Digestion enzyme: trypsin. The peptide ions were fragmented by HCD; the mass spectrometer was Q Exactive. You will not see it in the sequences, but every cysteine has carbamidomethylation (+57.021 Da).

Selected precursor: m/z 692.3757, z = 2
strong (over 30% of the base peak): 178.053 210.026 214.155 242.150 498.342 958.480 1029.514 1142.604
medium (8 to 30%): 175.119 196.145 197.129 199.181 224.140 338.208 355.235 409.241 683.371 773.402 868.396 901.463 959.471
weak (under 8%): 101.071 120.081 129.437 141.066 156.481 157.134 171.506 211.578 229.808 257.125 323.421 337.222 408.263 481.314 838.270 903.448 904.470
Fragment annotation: 101.07: a_1, 175.12: y_1, 214.16: a_2, 224.14: b_2-H2O, 242.15: b_2, 257.13: internal AGQ, 337.22: b_3-H2O, 338.21: b_3-NH3, 355.24: b_3, 408.26: b_4-H2O, 481.31: y_4-NH3, 498.34: y_4, 683.37: p-H2O²⁺, 773.40: y_6, 868.40: b_8-H2O, 901.46: y_7, 958.48: y_8, 1029.51: y_9, 1142.60: y_10
Peptide candidates:
#1 QLLAGQCDPIIR [99%]
Formula: C59H102N18O18S
Theoretical neutral mass: 1382.7340 Da
Intensity explained: 71%
Cleavages seen: 7 of 11
Order taken from the database: Q1-L2, C7-D8, P9-I11